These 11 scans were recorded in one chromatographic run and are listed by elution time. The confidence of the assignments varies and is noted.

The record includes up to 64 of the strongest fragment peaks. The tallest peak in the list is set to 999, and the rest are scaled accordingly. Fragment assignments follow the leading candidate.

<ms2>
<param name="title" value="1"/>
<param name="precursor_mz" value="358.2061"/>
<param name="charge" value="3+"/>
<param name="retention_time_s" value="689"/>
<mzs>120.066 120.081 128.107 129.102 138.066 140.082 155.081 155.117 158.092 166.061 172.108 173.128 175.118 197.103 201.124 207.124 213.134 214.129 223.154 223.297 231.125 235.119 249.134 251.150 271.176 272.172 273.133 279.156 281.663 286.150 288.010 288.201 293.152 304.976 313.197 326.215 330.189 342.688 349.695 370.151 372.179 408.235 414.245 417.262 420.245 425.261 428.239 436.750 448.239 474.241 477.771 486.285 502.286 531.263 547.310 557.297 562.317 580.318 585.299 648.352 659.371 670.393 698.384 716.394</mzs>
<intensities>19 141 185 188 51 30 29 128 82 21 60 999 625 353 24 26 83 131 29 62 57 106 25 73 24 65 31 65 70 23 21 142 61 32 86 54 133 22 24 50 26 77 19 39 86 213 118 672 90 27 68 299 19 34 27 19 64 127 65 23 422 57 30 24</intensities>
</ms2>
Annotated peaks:
158.092 y1-NH3
173.128 a2
175.118 y1
201.124 b2
207.124 int. PH-CO
213.134 y3++
214.129 int. GR
223.154 int. HL-CO
235.119 int. PH
251.150 int. HL
271.176 y2-NH3
281.663 y4++
288.201 y2
313.197 int. VGR
330.189 y5++
372.179 int. PHH
408.235 y6++
414.245 b4
425.261 y3
428.239 y7-NH3++
436.750 y7++
448.239 int. GRPH
477.771 y8-NH3++
486.285 y8++
562.317 y4
648.352 b6
659.371 y5
Candidate peptides:
* TVGRPHHLR (99%)
Modifications: none
Molecular formula: C46H77N19O11
Species: Mus musculus

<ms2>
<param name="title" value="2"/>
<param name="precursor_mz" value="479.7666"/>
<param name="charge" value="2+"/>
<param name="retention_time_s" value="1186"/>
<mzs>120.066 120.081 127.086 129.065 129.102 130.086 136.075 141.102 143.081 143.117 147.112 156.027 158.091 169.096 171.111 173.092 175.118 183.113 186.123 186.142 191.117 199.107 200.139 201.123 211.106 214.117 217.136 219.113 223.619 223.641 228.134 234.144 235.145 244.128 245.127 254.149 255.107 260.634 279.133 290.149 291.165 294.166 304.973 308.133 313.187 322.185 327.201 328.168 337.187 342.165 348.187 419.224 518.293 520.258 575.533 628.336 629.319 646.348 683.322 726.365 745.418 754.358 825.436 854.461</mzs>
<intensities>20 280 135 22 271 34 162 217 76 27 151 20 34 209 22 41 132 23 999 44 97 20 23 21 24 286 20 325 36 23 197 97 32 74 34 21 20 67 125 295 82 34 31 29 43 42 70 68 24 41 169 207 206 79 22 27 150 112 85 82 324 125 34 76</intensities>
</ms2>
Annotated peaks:
129.065 int. AG
129.102 y1-H2O
130.086 y1-NH3
143.117 int. VA-CO
147.112 y1
171.111 int. VA
186.123 a2
200.139 int. VQ-CO
214.117 b2
228.134 int. VQ
234.144 y2
235.145 y2 13C
291.165 y3
313.187 b3
327.201 int. VVQ
348.187 y4
419.224 y5
518.293 y6
628.336 y7-H2O
629.319 y7-NH3
646.348 y7
745.418 y8
Candidate peptides:
* NVVQVAGGSK (99%)
Modifications: none
Molecular formula: C40H71N13O14

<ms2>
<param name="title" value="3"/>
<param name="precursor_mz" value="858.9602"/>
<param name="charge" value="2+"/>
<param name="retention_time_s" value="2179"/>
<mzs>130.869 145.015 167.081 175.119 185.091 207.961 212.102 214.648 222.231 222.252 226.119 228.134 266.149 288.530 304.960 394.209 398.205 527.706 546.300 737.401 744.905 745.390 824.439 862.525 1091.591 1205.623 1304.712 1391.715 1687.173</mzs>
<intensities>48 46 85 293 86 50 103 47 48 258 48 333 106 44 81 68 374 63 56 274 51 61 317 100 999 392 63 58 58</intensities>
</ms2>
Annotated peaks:
167.081 int. PS-H2O
175.119 y1
185.091 int. PS
212.102 int. NP
228.134 b2
394.209 b4-H2O
398.205 int. NPSV
546.300 y11++
737.401 y7
744.905 y15++
824.439 y8
1091.591 y11
1205.623 y12
1304.712 y13
1391.715 y14
Candidate peptides:
* INPSVNPGISPAHGVTR with an M+1 precursor (99%)
Modifications: none
Molecular formula: C74H122N24O23
Species: Mus musculus

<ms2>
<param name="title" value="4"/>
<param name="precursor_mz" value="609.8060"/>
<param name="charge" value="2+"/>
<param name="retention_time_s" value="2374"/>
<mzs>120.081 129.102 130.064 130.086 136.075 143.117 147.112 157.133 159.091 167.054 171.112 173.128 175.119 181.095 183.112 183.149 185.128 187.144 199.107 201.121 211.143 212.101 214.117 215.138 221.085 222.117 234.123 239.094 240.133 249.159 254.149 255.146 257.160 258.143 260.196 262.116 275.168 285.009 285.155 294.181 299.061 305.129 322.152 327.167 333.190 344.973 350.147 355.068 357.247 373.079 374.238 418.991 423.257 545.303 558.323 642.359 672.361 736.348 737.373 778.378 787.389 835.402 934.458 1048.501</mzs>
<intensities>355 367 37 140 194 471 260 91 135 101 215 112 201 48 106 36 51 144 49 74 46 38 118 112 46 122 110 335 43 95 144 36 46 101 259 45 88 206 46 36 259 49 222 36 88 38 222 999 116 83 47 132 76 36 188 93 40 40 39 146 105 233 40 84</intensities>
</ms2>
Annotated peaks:
120.081 immonium F
129.102 y1-H2O
130.086 y1-NH3
143.117 a2
147.112 y1
171.112 b2
257.160 a3
258.143 y2-NH3
275.168 y2
285.155 b3
374.238 y3
558.323 y5
672.361 y6
787.389 y7
934.458 y8
1048.501 y9
Candidate peptides:
* GINFDNPSVQK (99%)
Modifications: none
Molecular formula: C53H83N15O18
Species: Mus musculus

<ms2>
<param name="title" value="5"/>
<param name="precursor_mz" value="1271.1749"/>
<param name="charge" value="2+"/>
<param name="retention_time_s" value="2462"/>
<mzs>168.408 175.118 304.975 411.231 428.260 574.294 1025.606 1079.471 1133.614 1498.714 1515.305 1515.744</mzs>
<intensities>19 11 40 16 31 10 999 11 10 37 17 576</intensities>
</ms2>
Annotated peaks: none made
Candidate peptides: unknown

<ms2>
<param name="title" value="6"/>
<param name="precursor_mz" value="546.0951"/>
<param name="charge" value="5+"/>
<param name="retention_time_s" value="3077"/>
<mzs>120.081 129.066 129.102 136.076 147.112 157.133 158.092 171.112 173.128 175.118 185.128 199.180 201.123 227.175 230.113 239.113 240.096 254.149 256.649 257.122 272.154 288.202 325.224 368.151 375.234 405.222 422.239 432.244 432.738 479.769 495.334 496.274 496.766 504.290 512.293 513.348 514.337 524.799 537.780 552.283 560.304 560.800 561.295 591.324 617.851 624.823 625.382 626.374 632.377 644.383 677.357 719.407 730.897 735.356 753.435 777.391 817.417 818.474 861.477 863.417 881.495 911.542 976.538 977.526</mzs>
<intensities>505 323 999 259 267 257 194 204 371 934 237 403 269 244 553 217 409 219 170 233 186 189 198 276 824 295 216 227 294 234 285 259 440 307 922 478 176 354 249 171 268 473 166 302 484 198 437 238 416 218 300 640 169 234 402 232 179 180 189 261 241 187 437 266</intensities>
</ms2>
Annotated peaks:
158.092 y1-NH3
171.112 int. IG
173.128 int. SL-CO
175.118 y1
199.180 int. LI-CO
201.123 int. SL
227.175 int. LI
256.649 y4++
257.122 int. QQ
288.202 y2
375.234 y3
405.222 int. PGIH
432.244 y7-H2O++
432.738 y7-NH3++
495.334 b5-H2O
496.274 y8-H2O++
496.766 y8-NH3++
504.290 int. PGIHV
512.293 y4
524.799 b10++
560.304 y9-H2O++
560.800 y9-NH3++
591.324 int. PGIHVS
617.851 b12++
624.823 y10-NH3++
625.382 y5
626.374 b6-H2O
644.383 b6
730.897 b14++
753.435 y6
881.495 y7
911.542 b9
Candidate peptides:
* KLIGTMPGIHVSPEQQQQQLHSLR with an M+1 precursor (99%)
Modifications: none
Molecular formula: C118H197N37O35S
Species: Mus musculus

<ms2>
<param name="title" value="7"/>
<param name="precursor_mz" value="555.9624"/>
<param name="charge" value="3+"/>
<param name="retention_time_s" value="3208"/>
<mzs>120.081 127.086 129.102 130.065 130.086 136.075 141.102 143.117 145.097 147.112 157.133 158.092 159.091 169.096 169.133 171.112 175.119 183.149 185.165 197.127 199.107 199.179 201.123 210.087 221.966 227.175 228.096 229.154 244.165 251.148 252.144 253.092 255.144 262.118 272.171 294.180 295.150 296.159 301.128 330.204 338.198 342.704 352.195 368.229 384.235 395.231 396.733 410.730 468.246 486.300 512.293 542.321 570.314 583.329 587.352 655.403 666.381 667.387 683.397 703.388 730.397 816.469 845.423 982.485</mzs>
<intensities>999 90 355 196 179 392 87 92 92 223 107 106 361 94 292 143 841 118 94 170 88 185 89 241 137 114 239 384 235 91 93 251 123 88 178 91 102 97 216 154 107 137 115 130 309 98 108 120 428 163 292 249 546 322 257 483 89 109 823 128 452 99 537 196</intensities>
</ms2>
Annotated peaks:
120.081 b2-NH3++
158.092 y1-NH3
159.091 immonium W
175.119 y1
201.123 int. SL
251.148 int. LH
253.092 int. HD
295.150 y2-NH3
384.235 b3
410.730 b6++
468.246 b7++
512.293 y4
542.321 a4
570.314 b4
583.329 y5
655.403 a5
683.397 b5
730.397 y6
845.423 y7
982.485 y8
Candidate peptides:
* RVQWLHDFASLHR with an M+1 precursor (99%)
Modifications: none
Molecular formula: C76H113N25O18
Species: Mus musculus

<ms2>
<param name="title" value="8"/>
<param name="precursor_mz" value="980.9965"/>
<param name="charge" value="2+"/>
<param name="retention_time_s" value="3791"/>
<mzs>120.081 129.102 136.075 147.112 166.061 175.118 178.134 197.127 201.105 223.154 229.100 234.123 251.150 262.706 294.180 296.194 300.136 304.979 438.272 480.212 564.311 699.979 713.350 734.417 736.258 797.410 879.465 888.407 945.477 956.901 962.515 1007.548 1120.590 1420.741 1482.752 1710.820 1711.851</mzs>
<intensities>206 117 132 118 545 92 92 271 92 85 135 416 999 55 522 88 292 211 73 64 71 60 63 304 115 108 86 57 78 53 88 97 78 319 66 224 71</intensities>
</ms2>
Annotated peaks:
120.081 immonium F
129.102 y1-H2O
136.075 immonium Y
147.112 y1
223.154 a2
251.150 b2
294.180 y2
300.136 int. PMA
713.350 b6
879.465 y8
1120.590 y10
1482.752 y13
1710.820 y15
Candidate peptides:
* IHPMAYQLQLQAASN[Deamidated]FK (90%)
Modifications: deamidation on N15
Molecular formula: C89H137N23O25S
Species: Mus musculus

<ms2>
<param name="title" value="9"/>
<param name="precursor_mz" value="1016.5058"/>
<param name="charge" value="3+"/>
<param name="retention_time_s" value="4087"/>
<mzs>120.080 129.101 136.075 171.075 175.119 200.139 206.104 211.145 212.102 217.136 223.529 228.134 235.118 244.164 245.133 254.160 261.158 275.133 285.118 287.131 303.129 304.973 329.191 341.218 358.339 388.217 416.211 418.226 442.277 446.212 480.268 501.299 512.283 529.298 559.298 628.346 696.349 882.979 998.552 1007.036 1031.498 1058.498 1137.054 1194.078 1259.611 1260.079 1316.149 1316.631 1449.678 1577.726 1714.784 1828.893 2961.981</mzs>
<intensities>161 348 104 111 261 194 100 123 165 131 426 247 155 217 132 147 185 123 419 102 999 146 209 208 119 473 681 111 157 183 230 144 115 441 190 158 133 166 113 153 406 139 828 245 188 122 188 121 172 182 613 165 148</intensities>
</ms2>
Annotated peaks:
136.075 immonium Y
171.075 b2-H2O
175.119 y1
200.139 int. NI-CO
211.145 int. IP
212.102 int. PN
217.136 int. LM-CO
228.134 int. NI
235.118 int. PH
245.133 int. LM
275.133 a3
285.118 b3-H2O
303.129 b3
341.218 int. NIL
388.217 a4
416.211 b4
446.212 int. PNPH
501.299 a5
529.298 b5
559.298 int. PNPHL
696.349 int. PNPHLH
1031.498 y18++
1058.498 y10
1137.054 y20++
1449.678 y13
1577.726 y14
1714.784 y15
Candidate peptides:
* STNILMIPNPHLHQYEVSSSLGYTSTR with an M+2 precursor (85%)
* STNILMIPN[Deamidated]PHLHQYEVSSSLGYTSTR with an M+1 precursor (5%)
Modifications: none
Molecular formula: C133H209N37O43S
Species: Mus musculus

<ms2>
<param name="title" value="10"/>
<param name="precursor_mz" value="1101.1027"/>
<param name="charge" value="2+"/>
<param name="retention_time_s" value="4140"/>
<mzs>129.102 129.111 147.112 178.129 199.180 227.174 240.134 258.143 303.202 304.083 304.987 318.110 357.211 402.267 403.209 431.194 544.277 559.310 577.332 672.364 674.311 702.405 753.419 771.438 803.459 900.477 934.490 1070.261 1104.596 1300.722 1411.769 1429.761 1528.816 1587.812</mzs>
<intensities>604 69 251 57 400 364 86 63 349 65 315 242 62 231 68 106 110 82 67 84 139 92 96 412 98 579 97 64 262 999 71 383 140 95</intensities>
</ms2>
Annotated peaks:
129.102 y1-H2O
147.112 y1
199.180 a2
227.174 b2
240.134 int. EK-H2O
258.143 int. EK
303.202 y3
318.110 int. MGE
357.211 int. EKV
402.267 y4
431.194 int. IMGE
544.277 b5
672.364 b6
702.405 y8
753.419 b7-H2O
771.438 b7
803.459 y9
900.477 b8
934.490 y10
1104.596 y12
1300.722 y14
1411.769 y15-H2O
1429.761 y15
1528.816 y16
Candidate peptides:
* IIMGEKVEPVGLMTGSGVVGVK with an M+1 precursor (99%)
Modifications: none
Molecular formula: C97H170N24O29S2
Species: Mus musculus

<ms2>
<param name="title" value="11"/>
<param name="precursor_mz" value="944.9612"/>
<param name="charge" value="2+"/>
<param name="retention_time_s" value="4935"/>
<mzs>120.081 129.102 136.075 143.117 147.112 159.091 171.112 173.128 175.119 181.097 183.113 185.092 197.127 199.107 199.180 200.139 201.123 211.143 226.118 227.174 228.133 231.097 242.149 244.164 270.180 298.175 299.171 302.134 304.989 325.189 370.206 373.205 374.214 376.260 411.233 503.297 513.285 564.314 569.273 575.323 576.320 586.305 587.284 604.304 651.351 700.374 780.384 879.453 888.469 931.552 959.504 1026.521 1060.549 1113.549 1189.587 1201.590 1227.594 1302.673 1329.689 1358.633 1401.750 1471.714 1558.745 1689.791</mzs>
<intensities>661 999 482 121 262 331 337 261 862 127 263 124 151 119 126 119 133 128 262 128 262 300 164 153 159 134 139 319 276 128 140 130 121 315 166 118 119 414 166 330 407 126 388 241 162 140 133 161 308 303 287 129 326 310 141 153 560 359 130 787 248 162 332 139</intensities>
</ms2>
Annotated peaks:
120.081 immonium F
175.119 y1
183.113 b2-NH3
200.139 b2
513.285 b5-H2O
564.314 y4
780.384 y6
879.453 y7
1026.521 y8
1113.549 y9
1227.594 y10
1358.633 y11
1471.714 y12
1558.745 y13
1689.791 y14
Candidate peptides:
* KAMSIMNSFVTDIFER (99%)
Modifications: none
Molecular formula: C83H133N21O25S2
Species: Mus musculus

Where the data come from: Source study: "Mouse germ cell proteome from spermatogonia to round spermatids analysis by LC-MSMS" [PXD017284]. Organism: Mus musculus. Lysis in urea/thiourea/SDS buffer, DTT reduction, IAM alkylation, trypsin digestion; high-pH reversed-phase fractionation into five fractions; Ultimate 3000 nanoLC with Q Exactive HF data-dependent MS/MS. Recorded for this sample: material: male germ cells; fraction: fraction 5. Digestion of the proteins employed trypsin. Which instrument and fragmentation? Q Exactive HF and HCD.